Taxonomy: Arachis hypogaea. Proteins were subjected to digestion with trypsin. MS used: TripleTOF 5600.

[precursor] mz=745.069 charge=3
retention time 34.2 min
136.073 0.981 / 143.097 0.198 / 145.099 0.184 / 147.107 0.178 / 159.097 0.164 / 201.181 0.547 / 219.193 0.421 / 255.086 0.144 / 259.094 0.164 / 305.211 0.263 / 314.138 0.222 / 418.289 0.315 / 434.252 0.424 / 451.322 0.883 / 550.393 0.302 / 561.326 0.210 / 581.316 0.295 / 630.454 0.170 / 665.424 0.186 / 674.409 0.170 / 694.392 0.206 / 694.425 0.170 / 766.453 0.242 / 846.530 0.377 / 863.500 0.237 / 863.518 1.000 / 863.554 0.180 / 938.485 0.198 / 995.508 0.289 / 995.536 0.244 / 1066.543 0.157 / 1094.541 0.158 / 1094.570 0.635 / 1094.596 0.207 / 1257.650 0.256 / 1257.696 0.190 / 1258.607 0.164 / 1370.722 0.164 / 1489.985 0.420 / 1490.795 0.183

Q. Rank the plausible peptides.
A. (+304.21)-EFLEDGVYIPTDVK(+304.21)
Chance of being right: 0.99

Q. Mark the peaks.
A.
136.07 imm Y
314.14 internal PTD
434.25 b1
451.32 y1
550.39 y2
561.33 y7-H2O²⁺
581.32 b2
665.42 y3
694.43 b3
766.45 y4
863.52 y5
938.49 b5
995.51 b6
1094.57 b7
1257.65 b8
1370.72 b9